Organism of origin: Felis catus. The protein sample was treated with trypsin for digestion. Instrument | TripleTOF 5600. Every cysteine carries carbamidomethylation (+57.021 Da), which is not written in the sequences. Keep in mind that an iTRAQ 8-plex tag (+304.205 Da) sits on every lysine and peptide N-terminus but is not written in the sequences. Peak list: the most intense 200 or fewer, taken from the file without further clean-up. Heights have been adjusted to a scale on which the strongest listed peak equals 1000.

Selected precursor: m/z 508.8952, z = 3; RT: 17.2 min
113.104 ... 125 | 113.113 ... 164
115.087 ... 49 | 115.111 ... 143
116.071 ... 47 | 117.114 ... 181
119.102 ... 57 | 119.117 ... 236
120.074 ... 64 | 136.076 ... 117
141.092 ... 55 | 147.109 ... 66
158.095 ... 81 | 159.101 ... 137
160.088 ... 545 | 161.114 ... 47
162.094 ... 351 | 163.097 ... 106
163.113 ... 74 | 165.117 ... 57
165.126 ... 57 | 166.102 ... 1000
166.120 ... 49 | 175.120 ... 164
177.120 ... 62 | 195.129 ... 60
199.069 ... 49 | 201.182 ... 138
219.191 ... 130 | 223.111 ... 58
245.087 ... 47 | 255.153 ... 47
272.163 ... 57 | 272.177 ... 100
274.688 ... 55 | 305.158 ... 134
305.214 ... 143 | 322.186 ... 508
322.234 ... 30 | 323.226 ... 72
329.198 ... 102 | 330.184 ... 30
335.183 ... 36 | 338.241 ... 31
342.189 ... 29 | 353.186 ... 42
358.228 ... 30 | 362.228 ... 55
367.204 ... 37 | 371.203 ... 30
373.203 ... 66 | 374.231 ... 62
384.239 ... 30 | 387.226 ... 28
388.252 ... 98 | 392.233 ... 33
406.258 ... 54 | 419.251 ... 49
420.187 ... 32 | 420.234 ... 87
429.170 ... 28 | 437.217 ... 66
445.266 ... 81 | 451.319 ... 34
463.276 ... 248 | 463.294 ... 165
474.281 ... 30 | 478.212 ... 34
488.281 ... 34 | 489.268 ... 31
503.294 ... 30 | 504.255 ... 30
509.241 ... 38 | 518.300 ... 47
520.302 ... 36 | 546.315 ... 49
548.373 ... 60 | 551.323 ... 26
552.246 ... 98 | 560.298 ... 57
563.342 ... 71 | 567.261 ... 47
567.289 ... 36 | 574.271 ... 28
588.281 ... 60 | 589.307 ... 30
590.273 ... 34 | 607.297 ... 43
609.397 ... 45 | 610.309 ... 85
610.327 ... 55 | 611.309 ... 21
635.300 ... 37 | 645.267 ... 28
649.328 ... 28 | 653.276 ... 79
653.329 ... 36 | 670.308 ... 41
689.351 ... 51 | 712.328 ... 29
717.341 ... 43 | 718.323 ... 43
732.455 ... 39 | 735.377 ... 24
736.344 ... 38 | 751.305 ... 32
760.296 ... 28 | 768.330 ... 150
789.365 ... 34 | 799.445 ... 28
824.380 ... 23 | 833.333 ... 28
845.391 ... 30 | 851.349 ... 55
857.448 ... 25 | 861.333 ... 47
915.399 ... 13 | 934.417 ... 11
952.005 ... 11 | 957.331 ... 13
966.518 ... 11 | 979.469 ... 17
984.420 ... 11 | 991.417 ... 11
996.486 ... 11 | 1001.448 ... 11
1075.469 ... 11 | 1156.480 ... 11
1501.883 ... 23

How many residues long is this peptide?
10 amino acid residues.

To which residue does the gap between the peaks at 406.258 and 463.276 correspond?
The difference is 57.018, which corresponds to glycine (G), residue mass 57.021.

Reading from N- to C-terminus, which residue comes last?
Arginine, R.

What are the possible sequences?
TGM(ox)M(ox)DTDDFR - near certain

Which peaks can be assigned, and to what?
113.104 (tag reporter), 113.113 (tag reporter), 115.111 (tag reporter), 117.114 (tag reporter), 119.102 (tag reporter), 119.117 (tag reporter), 158.095 (y1-NH3), 175.120 (y1), 305.158 (y2-NH3), 305.214 (whole tag), 322.186 (y2), 406.258 (b1), 420.187 (y3-NH3), 437.217 (y3), 445.266 (b2-H2O), 463.276 (b2), 546.315 (b3-CH4SO), 552.246 (y4), 610.309 (b3), 611.309 (b3 iso1), 653.276 (y5), 768.330 (y6), 851.349 (y7-CH4SO)

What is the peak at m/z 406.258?
Identity of m/z 406.258: b1 - the first residue (T), charge 1+.

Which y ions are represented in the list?
y1, y2, y3, y4, y5 and y6.

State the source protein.
Actinin alpha 1 (ACTN1, A0ABI8ADT8), residues 799 to 808.

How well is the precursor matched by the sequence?
By calculation the m/z is 508.8919, which means an error of +6.5 ppm.